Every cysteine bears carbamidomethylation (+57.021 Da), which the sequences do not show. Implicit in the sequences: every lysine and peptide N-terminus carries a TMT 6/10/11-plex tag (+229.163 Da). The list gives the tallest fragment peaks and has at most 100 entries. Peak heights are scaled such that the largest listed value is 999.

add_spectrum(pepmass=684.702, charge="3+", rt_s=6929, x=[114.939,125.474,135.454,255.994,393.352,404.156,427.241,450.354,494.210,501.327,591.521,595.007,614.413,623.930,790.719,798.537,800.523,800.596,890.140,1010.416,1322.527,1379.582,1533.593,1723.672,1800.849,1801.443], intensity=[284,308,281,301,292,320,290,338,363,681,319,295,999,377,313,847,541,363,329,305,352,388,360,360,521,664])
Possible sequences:
- GTLIALLMGVDSSETCR [90%]
PTMs: only the fixed ones
Chemical formula: C83[13C]4H151N22[15N]O29S2
Intensity explained: 26%
Backbone bonds with an ion: 4 of 16
Precursor neutral mass: 2051.084 Da
Residues the ladder does not order: G1-L3, A5-L6, L7-M8, G9-R17
Interpreted peaks:
501.327 → b3
614.413 → b4
798.537 → b6
1010.416 → y9

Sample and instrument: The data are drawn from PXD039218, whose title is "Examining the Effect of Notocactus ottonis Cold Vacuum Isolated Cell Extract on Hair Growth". Sample conditions: organism: Mus musculus; material: skin; treatment: vehicle (propylene glycol, ethanol, water); time: 1 week; fraction: 4. Digested with trypsin. Peptides were fragmented with HCD and the spectra were recorded on Q Exactive.